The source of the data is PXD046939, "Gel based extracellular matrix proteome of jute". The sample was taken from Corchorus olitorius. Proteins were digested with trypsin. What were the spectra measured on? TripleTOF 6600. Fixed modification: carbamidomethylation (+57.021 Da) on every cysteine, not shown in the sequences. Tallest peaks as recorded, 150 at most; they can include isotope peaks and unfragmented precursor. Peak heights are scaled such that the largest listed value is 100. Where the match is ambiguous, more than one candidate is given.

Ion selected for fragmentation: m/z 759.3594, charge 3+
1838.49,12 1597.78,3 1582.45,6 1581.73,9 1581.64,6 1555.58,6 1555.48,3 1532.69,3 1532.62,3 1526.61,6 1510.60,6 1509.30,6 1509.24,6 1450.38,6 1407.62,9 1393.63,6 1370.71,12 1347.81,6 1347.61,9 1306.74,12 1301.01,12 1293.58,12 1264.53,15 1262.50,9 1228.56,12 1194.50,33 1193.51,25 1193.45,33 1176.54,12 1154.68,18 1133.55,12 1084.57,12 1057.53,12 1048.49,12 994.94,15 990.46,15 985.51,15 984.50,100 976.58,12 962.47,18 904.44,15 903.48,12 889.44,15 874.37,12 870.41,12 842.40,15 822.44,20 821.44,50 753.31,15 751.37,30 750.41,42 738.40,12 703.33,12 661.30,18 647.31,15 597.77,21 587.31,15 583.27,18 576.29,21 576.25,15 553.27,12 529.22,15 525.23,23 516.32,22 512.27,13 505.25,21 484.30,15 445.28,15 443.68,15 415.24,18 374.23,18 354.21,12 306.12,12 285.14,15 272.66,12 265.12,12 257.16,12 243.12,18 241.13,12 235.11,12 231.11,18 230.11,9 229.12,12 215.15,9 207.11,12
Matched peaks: y3 +QVK (374.23); y4 +A (445.28); y5 +A (516.32); y7 +YA (750.41); y8 +A (821.44); y9 +Y (984.50); b12 (1193.51); b15 +VYA (1526.61); y17-NH3 2+ (842.40); y21-NH3 2+ (1048.49); b13-CH4SO (1228.56); y8 isotope (822.44); y9 isotope (985.51)
Assignment: YM[+15.9949]HGAATSSEAAVYAYAAAQVK 90%
Elemental formula: C100H150N26O33S
Precursor error: -0.7 ppm
Bonds covered: 7 of 21
From protein: Xylose isomerase (COLO4_09973, A0A1R3KAH3)
Position in protein: 892-913
Protein's organism: Corchorus olitorius
Observed mass: 2275.056 Da
Order not shown by the fragments: Y1-A12, Y16-A17, Q20-K22